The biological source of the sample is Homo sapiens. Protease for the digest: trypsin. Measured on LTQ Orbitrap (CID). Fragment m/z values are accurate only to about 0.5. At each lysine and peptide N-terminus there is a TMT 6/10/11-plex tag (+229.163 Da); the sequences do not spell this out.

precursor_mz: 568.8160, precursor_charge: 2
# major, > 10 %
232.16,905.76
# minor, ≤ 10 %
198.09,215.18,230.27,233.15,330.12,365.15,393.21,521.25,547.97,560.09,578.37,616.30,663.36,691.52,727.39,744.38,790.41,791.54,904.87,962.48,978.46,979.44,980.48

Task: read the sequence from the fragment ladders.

Precursor neutral mass is 1135.617 Da (m/z 568.8160, charge state 2+).

y ions: C-terminus first, starting mass water plus a proton (19.018):
y2 232.16: +213.14 = perhaps G + R, or N + V (order unknown)
y? 616.30: +384.14 = a gap, not read here
y? 744.38: +128.08 = Q
Mass difference, last y ion to MH+: 392.24 = Y with the terminal +229.16

The b series goes from the N-terminus, and its starting value is a proton (1.007):
b1 393.21: +392.20 = Y with the terminal +229.16
b2 521.25: +128.04 = Q
b3 578.37: +57.12 = G
b4 691.52: +113.15 = L/I
b5 790.41: +98.89 = V
b7 962.48: +172.07 = perhaps A + T, or D + G (order unknown)
From the end of the b ladder to the whole peptide (MH+, less water): 156.13 = R

Joining the ladders at b 790.41 and y 232.16: 115.06 = D
Joining the ladders at b 962.48 and y 232.16: 57.01 = G

Answer: the peptide is YQGLVDGR, with calculated mass 1135.619 Da. The masses do not tell L from I, so that choice is not read from the ladders.

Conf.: 99%
Ion assignments: 232.16 [y2], 691.52 [b4], 790.41 [b5], 521.25 [b2], 393.21 [b1], 616.30 [y6], 962.48 [b7], 744.38 [y7], 578.37 [b3], 791.54 [b5 M+1], 727.39 [y7-NH3], 330.12 [y3-NH3]